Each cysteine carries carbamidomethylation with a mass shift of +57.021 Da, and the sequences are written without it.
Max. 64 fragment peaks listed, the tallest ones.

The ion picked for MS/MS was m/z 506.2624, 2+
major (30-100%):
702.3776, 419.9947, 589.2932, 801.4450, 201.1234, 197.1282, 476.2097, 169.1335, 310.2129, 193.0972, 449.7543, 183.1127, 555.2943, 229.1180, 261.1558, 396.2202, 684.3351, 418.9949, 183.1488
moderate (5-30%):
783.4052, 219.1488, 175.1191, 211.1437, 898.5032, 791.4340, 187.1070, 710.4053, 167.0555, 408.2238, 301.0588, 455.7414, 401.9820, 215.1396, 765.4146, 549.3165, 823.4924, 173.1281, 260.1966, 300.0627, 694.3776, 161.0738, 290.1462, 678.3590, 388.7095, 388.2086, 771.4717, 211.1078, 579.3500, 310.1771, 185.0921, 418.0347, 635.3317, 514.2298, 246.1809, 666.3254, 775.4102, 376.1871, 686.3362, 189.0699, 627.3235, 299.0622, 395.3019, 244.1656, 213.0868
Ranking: {"EVVEFFNK": 0.99}
PTMs: none
Chemical formula: C48H70N10O14
Explained intensity: 17%
Bond coverage: 5 of 7
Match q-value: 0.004
Protein: ATPase dynein-related AAA domain-containing protein (aq_2011, O67811)
Taxon: Aquifex aeolicus
Observed mass: 1010.510 Da
Annotated peaks:
a2 201.1234
y4 555.2943
b2 229.1180
y2 261.1558
y5 684.3351
y6 783.4052
y3 408.2238
b2-H2O 211.1078
b3-H2O 310.1771
y5-H2O 666.3254

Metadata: Sample: Aquifex aeolicus. Sample conditions: strain: VF5; material: cells; medium: SME mineral medium with thiosulfate under H2/CO2; time: late exponential phase; extract: total protein extract (5% SDS), S-Trap digestion. Enzyme used for proteolysis: trypsin. Precursors were fragmented using HCD; instrument: Q Exactive.